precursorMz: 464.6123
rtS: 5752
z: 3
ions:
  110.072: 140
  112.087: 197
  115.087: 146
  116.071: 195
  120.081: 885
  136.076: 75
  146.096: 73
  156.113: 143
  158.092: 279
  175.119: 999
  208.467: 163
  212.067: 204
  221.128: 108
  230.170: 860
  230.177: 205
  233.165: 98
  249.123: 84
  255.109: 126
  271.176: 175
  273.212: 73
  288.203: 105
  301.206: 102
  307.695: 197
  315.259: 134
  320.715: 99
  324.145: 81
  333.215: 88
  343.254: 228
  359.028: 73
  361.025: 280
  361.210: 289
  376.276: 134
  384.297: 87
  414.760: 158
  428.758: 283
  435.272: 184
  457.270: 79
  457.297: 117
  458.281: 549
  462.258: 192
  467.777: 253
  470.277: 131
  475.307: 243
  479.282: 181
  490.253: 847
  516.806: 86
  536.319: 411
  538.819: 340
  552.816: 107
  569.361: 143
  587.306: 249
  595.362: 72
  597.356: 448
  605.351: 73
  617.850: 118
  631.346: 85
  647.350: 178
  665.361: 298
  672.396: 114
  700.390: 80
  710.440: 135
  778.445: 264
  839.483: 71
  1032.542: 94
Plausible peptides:
- [TMT6plex]-LDRLETFLR [0.99]
Mods: a TMT 6/10/11-plex tag on the N-terminus
Precursor mass error: +1.1 ppm
Matched intensity: 57%
Cleavages seen: 8 of 8
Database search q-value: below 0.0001
Protein: Supervillin (SVIL, O95425)
Residues: 1267-1275
Species: Homo sapiens
Precursor neutral mass: 1390.815 Da
Order taken from the database: none
Annotated peaks: y1 175.119; Imm-F 120.081; cleaved tag 230.170; b2 458.281; b3-NH3 597.356; y4 536.319; y5 665.361; b5^2+ 428.758; y1-NH3 158.092; y6 778.445; y7^2+ 467.777; b1 343.254; Imm-R-NH3 112.087; b3^2+ 307.695; y3 435.272; b6^2+ 479.282; y5-H2O 647.350; y2-NH3 271.176; b4-NH3 710.440; a1 315.259; b6-H2O^2+ 470.277; TF-CO internal 221.128; b7^2+ 552.816; y2 288.203; y8-NH3 1032.542; TF internal 249.123; b5-NH3 839.483

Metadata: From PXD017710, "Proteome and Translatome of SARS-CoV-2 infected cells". Biological source: Homo sapiens. The digest was prepared with trypsin. The peptide ions were fragmented by HCD; the mass spectrometer was Q Exactive HF.